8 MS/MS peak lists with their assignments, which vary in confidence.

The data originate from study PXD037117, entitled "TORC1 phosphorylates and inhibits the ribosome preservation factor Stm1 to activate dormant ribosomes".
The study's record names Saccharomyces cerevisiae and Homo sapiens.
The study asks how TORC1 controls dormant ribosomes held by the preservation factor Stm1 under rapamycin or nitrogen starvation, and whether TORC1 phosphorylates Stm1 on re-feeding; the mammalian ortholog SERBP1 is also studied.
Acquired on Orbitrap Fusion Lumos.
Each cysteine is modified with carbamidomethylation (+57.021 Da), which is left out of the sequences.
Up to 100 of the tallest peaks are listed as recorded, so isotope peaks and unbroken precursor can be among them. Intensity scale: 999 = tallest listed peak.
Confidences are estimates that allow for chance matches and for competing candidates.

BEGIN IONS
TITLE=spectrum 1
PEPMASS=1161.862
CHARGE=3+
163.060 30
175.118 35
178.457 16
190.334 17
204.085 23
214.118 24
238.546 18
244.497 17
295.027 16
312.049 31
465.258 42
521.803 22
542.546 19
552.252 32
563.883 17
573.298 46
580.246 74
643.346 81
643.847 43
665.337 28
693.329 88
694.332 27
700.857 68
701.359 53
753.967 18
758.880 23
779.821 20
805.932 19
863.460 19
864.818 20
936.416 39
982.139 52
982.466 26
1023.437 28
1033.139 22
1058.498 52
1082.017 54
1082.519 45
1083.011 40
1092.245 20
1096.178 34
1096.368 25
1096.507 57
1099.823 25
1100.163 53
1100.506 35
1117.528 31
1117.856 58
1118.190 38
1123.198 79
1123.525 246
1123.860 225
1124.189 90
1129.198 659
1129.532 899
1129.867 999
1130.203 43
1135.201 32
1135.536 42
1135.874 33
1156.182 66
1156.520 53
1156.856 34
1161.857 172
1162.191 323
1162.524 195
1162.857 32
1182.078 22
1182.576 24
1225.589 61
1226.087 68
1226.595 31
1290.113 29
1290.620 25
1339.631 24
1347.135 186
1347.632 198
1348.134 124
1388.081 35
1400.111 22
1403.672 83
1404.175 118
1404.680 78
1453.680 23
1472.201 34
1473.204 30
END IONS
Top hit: no peptide assigned

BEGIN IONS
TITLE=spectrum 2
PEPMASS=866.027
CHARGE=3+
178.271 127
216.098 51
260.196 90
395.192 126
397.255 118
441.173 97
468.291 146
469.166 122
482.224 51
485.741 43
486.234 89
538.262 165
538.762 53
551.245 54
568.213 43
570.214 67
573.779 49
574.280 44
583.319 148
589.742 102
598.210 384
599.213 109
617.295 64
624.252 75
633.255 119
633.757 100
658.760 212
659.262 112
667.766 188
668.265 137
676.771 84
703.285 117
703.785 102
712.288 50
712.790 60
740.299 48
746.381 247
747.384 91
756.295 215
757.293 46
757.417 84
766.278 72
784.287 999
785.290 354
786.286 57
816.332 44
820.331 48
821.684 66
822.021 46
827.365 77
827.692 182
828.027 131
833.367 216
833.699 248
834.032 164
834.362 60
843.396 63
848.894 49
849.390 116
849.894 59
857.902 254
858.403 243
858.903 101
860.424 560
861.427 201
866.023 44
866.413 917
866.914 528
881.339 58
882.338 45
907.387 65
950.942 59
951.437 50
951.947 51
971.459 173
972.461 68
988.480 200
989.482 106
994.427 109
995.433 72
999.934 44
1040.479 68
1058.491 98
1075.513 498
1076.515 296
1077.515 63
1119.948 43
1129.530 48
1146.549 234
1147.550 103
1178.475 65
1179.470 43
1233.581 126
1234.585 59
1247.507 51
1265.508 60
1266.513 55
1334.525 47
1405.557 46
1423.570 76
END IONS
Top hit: SEDHEWPLS[Phospho]DSSASQNYDAHLK (very strong)
Modifications: phosphorylation on S9
Elemental formula: C107H155N30O44P
Fragment matches: 216.10 -> int SQ, 260.20 -> y2, 397.26 -> y3, 441.17 -> b7^2+, 468.29 -> y4, 469.17 -> b4, 485.74 -> y8-H2O^2+, 486.23 -> y8-NH3^2+, 538.26 -> y9^2+, 538.76 -> y9^2+ isotope, 568.21 -> int DHEW, 570.21 -> a5, 573.78 -> y10^2+, 574.28 -> y10^2+ isotope, 583.32 -> y5, 589.74 -> b10-H3PO4^2+, 598.21 -> b5, 599.21 -> b5 isotope, 617.30 -> y11^2+, 633.26 -> b11-H3PO4^2+, 633.76 -> b11-H3PO4^2+ isotope, 676.77 -> b12-H3PO4^2+, 712.29 -> b13-H3PO4^2+, 712.79 -> b13-H3PO4^2+ isotope, 746.38 -> y6, 747.38 -> y6 isotope, 756.30 -> a6, 757.29 -> a6 isotope, 766.28 -> b6-H2O, 784.29 -> b6, 785.29 -> b6 isotope, 786.29 -> b6 2nd isotope, 833.37 -> parent-H3PO4^3+, 833.70 -> parent-H3PO4^3+ isotope, 834.03 -> parent-H3PO4^3+ 2nd isotope, 834.36 -> parent-H3PO4^3+ 3rd isotope, 843.40 -> y7-NH3, 857.90 -> y16-H3PO4^2+, 858.40 -> y16-H3PO4^2+ isotope, 858.90 -> y16-H3PO4^2+ 2nd isotope, 860.42 -> y7, 861.43 -> y7 isotope, 866.02 -> parent^3+, 881.34 -> b7, 882.34 -> b7 isotope, 950.94 -> y17-H3PO4^2+, 951.44 -> y17-H3PO4^2+ isotope, 951.95 -> y17-H3PO4^2+ 2nd isotope, 971.46 -> y8-NH3, 972.46 -> y8-NH3 isotope, 988.48 -> y8, 989.48 -> y8 isotope, 994.43 -> b8, 995.43 -> b8 isotope, 999.93 -> y17^2+, 1058.49 -> y9-NH3, 1075.51 -> y9, 1076.52 -> y9 isotope, 1077.52 -> y9 2nd isotope, 1119.95 -> b20-H3PO4^2+, 1129.53 -> y10-NH3, 1146.55 -> y10, 1147.55 -> y10 isotope, 1178.48 -> b10-H3PO4, 1179.47 -> b10-H3PO4 isotope, 1233.58 -> y11, 1234.59 -> y11 isotope, 1265.51 -> b11-H3PO4, 1266.51 -> b11-H3PO4 isotope, 1423.57 -> b13-H3PO4

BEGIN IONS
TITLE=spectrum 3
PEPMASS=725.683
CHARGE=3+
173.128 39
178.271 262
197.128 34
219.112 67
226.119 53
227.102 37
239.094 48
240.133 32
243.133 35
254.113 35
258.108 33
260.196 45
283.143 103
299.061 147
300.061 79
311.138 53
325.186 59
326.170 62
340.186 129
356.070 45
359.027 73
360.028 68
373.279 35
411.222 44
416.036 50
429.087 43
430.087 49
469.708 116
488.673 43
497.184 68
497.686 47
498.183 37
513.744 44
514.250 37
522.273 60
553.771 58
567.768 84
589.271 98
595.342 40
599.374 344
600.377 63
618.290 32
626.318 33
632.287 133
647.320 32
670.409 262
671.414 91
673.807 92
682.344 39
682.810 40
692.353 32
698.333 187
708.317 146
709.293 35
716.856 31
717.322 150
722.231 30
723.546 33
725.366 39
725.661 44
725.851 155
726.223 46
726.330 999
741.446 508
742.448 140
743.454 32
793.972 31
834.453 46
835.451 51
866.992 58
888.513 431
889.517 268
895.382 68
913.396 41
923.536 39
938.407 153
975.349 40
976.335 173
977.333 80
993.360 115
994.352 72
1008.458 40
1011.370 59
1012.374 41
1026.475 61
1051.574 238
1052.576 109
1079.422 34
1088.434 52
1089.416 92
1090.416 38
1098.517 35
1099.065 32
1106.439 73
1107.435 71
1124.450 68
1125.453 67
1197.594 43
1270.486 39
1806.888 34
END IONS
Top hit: unidentified

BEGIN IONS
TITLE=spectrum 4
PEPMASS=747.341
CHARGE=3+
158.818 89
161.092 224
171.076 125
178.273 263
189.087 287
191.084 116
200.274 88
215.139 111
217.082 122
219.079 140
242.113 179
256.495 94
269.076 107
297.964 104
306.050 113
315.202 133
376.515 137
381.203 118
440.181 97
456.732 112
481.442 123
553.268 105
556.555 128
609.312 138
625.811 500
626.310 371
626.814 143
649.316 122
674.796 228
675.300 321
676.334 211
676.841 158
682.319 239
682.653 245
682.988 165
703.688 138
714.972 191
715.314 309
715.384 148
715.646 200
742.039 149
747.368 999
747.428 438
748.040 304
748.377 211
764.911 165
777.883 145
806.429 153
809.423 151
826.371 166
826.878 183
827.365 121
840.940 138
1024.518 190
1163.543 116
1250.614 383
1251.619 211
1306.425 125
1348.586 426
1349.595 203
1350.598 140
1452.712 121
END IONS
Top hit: unassigned

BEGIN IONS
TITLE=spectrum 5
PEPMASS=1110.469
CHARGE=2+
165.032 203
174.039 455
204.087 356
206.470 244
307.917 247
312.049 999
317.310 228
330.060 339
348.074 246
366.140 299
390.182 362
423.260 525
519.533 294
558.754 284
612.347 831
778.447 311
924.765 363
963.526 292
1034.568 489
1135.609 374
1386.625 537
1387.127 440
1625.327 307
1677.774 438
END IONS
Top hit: no peptide assigned

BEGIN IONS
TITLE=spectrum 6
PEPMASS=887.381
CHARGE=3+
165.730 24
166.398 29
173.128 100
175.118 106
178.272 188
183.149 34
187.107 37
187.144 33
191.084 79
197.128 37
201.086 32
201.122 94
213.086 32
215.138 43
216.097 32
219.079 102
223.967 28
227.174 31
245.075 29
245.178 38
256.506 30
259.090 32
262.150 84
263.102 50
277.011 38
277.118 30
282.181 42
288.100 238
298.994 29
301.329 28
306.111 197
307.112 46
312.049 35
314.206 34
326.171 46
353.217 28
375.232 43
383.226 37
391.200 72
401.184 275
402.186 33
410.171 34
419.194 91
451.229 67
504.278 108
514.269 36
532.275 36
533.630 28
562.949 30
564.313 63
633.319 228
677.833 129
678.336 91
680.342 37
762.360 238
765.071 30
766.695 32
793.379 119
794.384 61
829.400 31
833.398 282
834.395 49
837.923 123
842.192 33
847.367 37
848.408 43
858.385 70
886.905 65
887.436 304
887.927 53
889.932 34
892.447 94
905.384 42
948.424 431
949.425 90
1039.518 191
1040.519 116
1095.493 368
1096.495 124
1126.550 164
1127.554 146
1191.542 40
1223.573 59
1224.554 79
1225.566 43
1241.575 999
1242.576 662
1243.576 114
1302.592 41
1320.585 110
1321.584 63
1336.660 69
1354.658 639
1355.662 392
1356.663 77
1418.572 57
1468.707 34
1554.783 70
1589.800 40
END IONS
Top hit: VSLTSYLS[Phospho]ENDEFFDAEEEISR (weak); alternatively VSLTS[Phospho]YLSENDEFFDAEEEISR (very weak); alternatively VSLT[Phospho]SYLSENDEFFDAEEEISR (very weak)
The fragments leave the site open.
Fragment matches, taking the likeliest candidate: 175.12 -> y1, 187.11 -> b2, 262.15 -> y2, 282.18 -> b3-H2O, 375.23 -> y3, 383.23 -> b4-H2O, 410.17 -> int FFD, 504.28 -> y4, 633.32 -> y5, 762.36 -> y6, 833.40 -> y7, 834.40 -> y7 isotope, 948.42 -> y8, 949.43 -> y8 isotope, 1095.49 -> y9, 1096.50 -> y9 isotope, 1191.54 -> b11-H3PO4, 1224.55 -> y10-H2O, 1225.57 -> y10-H2O isotope, 1320.59 -> b12-H3PO4, 1321.58 -> b12-H3PO4 isotope, 1418.57 -> b12

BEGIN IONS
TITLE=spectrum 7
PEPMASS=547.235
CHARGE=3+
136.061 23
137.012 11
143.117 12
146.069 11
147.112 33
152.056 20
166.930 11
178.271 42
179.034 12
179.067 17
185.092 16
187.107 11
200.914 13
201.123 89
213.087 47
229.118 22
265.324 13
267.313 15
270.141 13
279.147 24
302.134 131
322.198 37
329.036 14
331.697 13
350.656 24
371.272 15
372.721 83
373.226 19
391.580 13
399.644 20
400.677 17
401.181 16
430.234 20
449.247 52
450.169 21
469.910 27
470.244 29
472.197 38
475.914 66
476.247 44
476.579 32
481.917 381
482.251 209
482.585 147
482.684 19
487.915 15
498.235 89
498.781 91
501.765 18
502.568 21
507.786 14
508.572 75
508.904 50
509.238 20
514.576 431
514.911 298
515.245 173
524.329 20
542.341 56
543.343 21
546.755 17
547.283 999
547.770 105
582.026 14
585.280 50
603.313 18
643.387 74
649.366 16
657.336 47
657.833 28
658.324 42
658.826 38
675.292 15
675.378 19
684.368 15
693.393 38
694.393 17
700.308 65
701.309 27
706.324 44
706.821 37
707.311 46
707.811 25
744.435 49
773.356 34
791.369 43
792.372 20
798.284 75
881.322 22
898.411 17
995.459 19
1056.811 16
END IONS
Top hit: MRDS[Phospho]LDTTGRLS[Phospho]K (very strong)
Modifications: phosphorylation on S4 and phosphorylation on S12
Elemental formula: C59H108N20O28P2S
Fragment matches: 136.06 -> b2-NH3^2+, 147.11 -> y1, 270.14 -> b2-H2O, 322.20 -> y6-H3PO4^2+, 350.66 -> b6-H3PO4^2+, 372.72 -> y7-H3PO4^2+, 373.23 -> y7-H3PO4^2+ isotope, 399.64 -> b6^2+, 430.23 -> y8-H3PO4^2+, 450.17 -> b7^2+, 472.20 -> b4-H3PO4, 514.58 -> parent-H3PO4^3+, 514.91 -> parent-H3PO4^3+ isotope, 515.25 -> parent-H3PO4^3+ 2nd isotope, 542.34 -> y5-H3PO4, 543.34 -> y5-H3PO4 isotope, 585.28 -> b5-H3PO4, 643.39 -> y6-H3PO4, 700.31 -> b6-H3PO4, 701.31 -> b6-H3PO4 isotope, 744.44 -> y7-H3PO4, 798.28 -> b6, 881.32 -> b7-H2O

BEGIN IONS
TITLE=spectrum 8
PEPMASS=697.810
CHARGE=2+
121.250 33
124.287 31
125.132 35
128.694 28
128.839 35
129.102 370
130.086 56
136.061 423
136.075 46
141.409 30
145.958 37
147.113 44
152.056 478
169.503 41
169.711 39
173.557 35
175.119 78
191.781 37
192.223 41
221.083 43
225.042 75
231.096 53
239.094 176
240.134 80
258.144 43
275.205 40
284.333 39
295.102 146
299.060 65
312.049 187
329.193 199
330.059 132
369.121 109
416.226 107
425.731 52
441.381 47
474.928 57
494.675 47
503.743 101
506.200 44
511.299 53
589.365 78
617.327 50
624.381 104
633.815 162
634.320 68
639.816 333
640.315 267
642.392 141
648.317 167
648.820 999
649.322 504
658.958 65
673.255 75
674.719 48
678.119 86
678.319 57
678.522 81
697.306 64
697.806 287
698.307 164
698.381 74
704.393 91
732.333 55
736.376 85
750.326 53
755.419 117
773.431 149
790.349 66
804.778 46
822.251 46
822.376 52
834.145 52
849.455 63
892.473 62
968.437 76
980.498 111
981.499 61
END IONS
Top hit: S[Phospho]STEHMLISPGR (moderate); alternatively SS[Phospho]TEHMLISPGR (very weak)
The fragments leave the site open.
Fragment matches, taking the likeliest candidate: 175.12 -> y1, 329.19 -> y3, 416.23 -> y4, 511.30 -> y5-H2O, 624.38 -> y6-H2O, 642.39 -> y6, 648.82 -> parent-H3PO4^2+, 649.32 -> parent-H3PO4^2+ isotope, 697.81 -> parent^2+, 698.31 -> parent^2+ isotope, 755.42 -> y7-H2O, 773.43 -> y7, 892.47 -> y8-H2O